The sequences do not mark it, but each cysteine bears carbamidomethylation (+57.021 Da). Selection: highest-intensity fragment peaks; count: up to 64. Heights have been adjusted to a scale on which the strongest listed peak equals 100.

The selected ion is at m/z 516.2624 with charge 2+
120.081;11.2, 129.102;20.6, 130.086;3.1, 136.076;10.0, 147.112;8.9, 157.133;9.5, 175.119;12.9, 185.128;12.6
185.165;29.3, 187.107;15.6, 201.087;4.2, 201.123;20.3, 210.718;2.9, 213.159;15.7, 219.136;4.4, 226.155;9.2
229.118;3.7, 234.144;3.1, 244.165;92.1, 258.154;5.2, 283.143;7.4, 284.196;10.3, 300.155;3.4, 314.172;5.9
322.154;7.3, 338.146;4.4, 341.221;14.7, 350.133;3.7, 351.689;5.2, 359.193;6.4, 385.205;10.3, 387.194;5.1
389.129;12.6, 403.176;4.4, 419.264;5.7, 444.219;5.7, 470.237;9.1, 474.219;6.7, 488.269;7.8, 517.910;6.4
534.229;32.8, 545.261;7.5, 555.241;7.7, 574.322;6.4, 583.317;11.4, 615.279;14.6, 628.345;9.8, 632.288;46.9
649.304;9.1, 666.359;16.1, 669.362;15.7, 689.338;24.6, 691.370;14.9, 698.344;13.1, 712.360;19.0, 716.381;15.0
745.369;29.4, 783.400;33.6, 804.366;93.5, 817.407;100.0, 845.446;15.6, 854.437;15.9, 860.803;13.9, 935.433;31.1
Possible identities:
1. LAAEIPDM(+15.99)R 90%
Mods: oxidation on M8
Elemental formula: C43H74N12O15S
Theoretical neutral mass: 1030.5117 Da
Precursor error: -1.4 ppm
Bond coverage: 5 of 8
From protein: Letm1 RBD domain-containing protein (CHLRE_12g538700v5, A8IVB2)
Annotation: y1+ at 175.119, y2+ at 322.154, y4+ at 534.229, b2+ at 185.128, b4+ at 385.205, y2-CH4SO+ at 258.154, y4-CH4SO+ at 470.237, y5-CH4SO+ at 583.317, y6-CH4SO+ at 712.360, y7-CH4SO+ at 783.400, y8-CH4SO+ at 854.437, a2+ at 157.133
Probable co-eluting peptide: VIAISADDPK, 2+, precursor 514.78. Ions: y1+ at 147.112, b2+ at 213.159, y2+ at 244.165, b3+ at 284.196, y3+ at 359.193, y4+ at 474.219, y6+ at 632.288, y7+ at 745.369

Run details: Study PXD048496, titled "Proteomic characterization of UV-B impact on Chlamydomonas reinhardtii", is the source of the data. The sample was obtained from Chlamydomonas reinhardtii. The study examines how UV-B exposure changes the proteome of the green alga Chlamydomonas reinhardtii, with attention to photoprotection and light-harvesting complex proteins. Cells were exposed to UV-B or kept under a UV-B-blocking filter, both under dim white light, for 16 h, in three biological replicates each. Recorded for this sample: material: cells, membrane-enriched pellet; treatment: UV-B; time: 16 h; medium: High Salt Medium. Enzymatic digestion was performed using trypsin. Recorded on Q Exactive HF.